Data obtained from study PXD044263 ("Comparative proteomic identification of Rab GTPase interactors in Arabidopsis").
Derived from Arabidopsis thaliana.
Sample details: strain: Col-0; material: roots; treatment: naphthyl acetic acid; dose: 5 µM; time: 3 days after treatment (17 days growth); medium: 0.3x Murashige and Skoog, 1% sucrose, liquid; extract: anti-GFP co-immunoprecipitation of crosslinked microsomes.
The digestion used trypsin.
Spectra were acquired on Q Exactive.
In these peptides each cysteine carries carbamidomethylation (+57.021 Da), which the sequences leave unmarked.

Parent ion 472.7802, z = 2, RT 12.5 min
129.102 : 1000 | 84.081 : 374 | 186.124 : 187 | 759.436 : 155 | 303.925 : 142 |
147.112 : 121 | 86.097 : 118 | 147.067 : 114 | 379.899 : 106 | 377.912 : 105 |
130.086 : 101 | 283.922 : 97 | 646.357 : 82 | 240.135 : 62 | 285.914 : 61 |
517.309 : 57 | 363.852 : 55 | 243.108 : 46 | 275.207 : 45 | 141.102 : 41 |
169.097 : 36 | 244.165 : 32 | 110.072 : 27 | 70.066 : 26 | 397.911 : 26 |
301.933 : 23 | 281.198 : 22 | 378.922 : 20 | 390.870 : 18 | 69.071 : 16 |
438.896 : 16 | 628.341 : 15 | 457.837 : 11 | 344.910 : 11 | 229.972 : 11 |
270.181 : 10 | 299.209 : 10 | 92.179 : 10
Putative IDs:
1. GKLENQKK [99%]
Formula: C40H73N13O13
Monoisotopic mass: 943.5451 Da
Error: +0.8 ppm
Explained intensity: 68%
Order not fixed by the main ion series: G1-K2, N5-Q6
Fragment assignments: 147.112 is y1 | 275.207 is y2 | 517.309 is y4 | 646.357 is y5 | 759.436 is y6 | 186.124 is b2 | 299.209 is b3 | 129.102 is y1-H2O | 130.086 is y1-NH3 | 628.341 is y5-H2O | 169.097 is b2-NH3 | 281.198 is b3-H2O | 84.081 is imm K-NH3 | 86.097 is imm L/I